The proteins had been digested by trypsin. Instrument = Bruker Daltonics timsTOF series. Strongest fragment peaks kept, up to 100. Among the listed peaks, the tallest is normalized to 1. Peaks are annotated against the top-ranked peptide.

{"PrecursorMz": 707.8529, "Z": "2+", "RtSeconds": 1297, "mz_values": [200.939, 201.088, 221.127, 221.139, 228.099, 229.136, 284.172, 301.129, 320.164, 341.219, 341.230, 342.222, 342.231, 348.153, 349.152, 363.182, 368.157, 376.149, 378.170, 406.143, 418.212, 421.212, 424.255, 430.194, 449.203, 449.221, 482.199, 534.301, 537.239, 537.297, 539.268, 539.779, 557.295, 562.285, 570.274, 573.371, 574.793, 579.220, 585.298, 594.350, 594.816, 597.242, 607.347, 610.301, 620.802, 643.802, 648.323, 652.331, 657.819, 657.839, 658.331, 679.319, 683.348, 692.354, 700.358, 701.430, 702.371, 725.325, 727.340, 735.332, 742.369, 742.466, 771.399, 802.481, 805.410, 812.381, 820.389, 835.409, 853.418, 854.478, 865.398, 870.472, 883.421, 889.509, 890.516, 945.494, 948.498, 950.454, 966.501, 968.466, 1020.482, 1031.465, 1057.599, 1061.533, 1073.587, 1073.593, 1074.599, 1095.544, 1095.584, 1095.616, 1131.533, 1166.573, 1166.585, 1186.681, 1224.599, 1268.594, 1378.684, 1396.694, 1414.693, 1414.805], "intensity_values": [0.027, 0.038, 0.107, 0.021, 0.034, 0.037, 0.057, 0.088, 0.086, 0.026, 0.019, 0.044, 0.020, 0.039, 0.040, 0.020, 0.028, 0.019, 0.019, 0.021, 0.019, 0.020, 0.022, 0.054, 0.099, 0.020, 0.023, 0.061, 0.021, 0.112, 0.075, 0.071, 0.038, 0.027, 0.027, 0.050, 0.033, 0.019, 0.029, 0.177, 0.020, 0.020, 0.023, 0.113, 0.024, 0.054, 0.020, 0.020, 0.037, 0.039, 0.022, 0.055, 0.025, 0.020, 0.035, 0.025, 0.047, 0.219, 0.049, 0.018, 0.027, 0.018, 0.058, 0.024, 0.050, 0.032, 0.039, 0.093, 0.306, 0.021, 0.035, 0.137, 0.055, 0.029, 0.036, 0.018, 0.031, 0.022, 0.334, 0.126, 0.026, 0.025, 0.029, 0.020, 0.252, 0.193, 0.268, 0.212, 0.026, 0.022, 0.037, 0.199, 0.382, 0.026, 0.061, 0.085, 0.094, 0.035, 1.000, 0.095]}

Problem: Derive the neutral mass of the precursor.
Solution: 1413.691 Da, which is the difference m/z − 1.00728 multiplied by 2.

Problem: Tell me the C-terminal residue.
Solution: That is lysine (K).

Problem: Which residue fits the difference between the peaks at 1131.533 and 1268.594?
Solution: The step is 137.061; histidine (H) has residue mass 137.059 and matches it.

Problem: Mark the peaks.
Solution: 284.172 y2 +HK | 610.301 y4 +YY | 725.325 y5 +D | 853.418 y6 +K | 966.501 y7 +I | 1095.544 y8 +E | 1166.585 y9 +A | 320.164 b3 +TFA | 449.203 b4 +E | 562.285 b5 +I | 805.410 b7 +KD | 968.466 b8 +Y | 1131.533 b9 +Y | 1268.594 b10 +H | 835.409 y6-H2O | 418.212 y6-H2O(2+) | 948.498 y7-H2O | 539.268 y8-H2O(2+) | 574.793 y9-H2O(2+) | 648.323 y10-H2O(2+) | 950.454 b8-H2O | 221.127 a2 | 1414.693 prec | 348.153 internal-FAE | 579.220 internal-DYYH

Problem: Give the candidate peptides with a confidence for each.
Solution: TFAEIKDYYHK (99%)

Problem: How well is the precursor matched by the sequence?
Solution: Calc. m/z 707.8537, error -1.1 ppm.

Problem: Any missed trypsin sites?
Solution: The count is 1, after K6.

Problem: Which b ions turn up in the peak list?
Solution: b3, b4, b5, b7, b8, b9 and b10.

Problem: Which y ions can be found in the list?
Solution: y2, y4, y5, y6, y7, y8 and y9.